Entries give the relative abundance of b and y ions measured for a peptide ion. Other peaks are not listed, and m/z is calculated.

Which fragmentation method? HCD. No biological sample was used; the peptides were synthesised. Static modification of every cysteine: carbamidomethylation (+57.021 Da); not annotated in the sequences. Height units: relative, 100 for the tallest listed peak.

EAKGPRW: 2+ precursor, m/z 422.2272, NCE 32
201.0870 (1)[b2] 205.0972 (3)[y1] 320.1823 (19)[b6^2+] 322.1874 (12)[y5^2+] 357.7059 (6)[y6^2+] 361.1983 (2)[y2]
458.2510 (17)[y3] 515.2725 (100)[y4] 639.3573 (6)[b6] 643.3674 (21)[y5] 714.4045 (5)[y6]

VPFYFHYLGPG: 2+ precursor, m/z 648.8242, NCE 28
173.0921 (65)[y2] 197.1284 (24)[b2] 230.1135 (57)[y3] 343.1976 (7)[y4] 344.1969 (6)[b3] 477.7291 (8)[b7^2+]
506.2609 (10)[y5] 507.2602 (6)[b4] 562.7818 (7)[b9^2+] 599.2900 (100)[y10^2+] 643.3198 (5)[y6] 790.3882 (9)[y7]
791.3875 (9)[b6] 953.4516 (18)[y8] 954.4509 (23)[b7] 1067.5349 (19)[b8] 1100.5200 (21)[y9] 1124.5564 (15)[b9]
1197.5728 (6)[y10]

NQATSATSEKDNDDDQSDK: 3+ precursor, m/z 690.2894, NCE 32
147.1128 (6)[y1] 243.1088 (100)[b2] 262.1397 (3)[y2] 314.1459 (37)[b3] 349.1718 (6)[y3] 415.1936 (10)[b4]
477.2303 (11)[y4] 590.2416 (5)[y10^2+] 592.2573 (11)[y5] 681.7921 (7)[b13^2+] 698.2789 (12)[y12^2+] 707.2842 (26)[y6]
748.8028 (17)[y13^2+] 784.3214 (16)[y14^2+] 822.3112 (2)[y7] 827.8373 (27)[y15^2+] 878.3612 (45)[y16^2+] 913.8798 (62)[y17^2+]
936.3541 (9)[y8] 1051.3811 (13)[y9] 1179.4761 (2)[y10] 1395.5507 (2)[y12]

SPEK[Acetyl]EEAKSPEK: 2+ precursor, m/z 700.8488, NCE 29
147.1128 (26)[y1] 185.0921 (28)[b2] 276.1554 (7)[y2] 314.1347 (24)[b3] 373.2082 (75)[y3] 460.2402 (64)[y4]
484.2402 (34)[b4] 514.7484 (2)[b9^2+] 544.2852 (25)[y9^2+] 563.2748 (3)[b10^2+] 588.3351 (19)[y5] 608.8064 (39)[y10^2+]
613.2828 (27)[b5] 627.7961 (15)[b11^2+] 657.3328 (100)[y11^2+] 659.3723 (28)[y6] 742.3254 (18)[b6] 788.4149 (40)[y7]
813.3625 (22)[b7] 917.4575 (58)[y8] 941.4575 (26)[b8] 1028.4895 (44)[b9] 1087.5630 (44)[y9] 1125.5422 (2)[b10]
1216.6056 (27)[y10] 1254.5848 (21)[b11]

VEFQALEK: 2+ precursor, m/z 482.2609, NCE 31
147.1128 (10)[y1] 229.1183 (47)[b2] 276.1554 (9)[y2] 368.2054 (2)[y6^2+] 389.2395 (17)[y3] 460.2766 (36)[y4]
588.3351 (15)[y5] 735.4036 (100)[y6] 864.4462 (45)[y7]

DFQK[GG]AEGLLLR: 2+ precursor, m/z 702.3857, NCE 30
175.1190 (16)[y1] 263.1026 (14)[b2] 288.2030 (13)[y2] 391.1612 (12)[b3] 401.2871 (18)[y3] 507.3087 (10)[y8^2+]
514.3712 (5)[y4] 633.2991 (12)[b4] 644.8723 (10)[y10^2+] 700.4352 (49)[y6] 704.3362 (5)[b5] 771.4723 (100)[y7]
833.3788 (3)[b6] 1003.4843 (2)[b8] 1013.6102 (47)[y8] 1116.5684 (2)[b9] 1141.6688 (9)[y9] 1229.6525 (1)[b10]

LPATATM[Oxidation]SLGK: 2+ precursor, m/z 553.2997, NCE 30
147.1128 (8)[y1] 204.1343 (7)[y2] 211.1441 (14)[b2] 282.1812 (7)[b3] 317.2183 (2)[y3] 383.2289 (3)[b4]
404.2504 (3)[y4] 496.7577 (100)[y10^2+] 551.2858 (3)[y5] 652.3334 (9)[y6] 723.3705 (12)[y7] 789.3811 (2)[b8]
824.4182 (26)[y8] 895.4553 (28)[y9]

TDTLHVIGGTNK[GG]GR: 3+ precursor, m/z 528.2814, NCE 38
175.1190 (14)[y1] 217.0819 (36)[b2] 232.1404 (36)[y2] 237.6428 (3)[y3^2+] 284.6399 (8)[b5^2+] 318.1296 (12)[b3]
474.2783 (31)[y3] 568.2725 (49)[b5] 576.8152 (10)[y10^2+] 588.3212 (40)[y4] 667.3409 (30)[b6] 689.3689 (18)[y5]
741.3946 (4)[y13^2+] 746.3904 (32)[y6] 780.4250 (8)[b7] 803.4119 (100)[y7] 894.4680 (5)[b9] 916.4959 (84)[y8]
1015.5643 (41)[y9] 1152.6232 (6)[y10]